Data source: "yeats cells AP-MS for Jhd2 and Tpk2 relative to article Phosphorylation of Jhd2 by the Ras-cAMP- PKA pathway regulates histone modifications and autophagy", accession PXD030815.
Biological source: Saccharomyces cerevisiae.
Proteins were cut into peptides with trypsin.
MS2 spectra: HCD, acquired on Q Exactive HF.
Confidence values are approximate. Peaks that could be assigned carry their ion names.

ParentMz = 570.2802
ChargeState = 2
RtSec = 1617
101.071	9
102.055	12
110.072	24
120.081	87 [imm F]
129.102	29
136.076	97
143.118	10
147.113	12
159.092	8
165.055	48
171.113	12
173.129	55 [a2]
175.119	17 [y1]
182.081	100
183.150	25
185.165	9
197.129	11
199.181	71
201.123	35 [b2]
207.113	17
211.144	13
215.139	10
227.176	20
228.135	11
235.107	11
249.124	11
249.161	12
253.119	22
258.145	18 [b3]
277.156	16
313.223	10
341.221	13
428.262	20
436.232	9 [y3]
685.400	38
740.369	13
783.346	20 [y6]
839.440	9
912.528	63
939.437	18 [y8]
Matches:
#1 SLGVTMDNFR, probability 0.70
#2 other, probability 0.30
Measured neutral mass: 1138.546 Da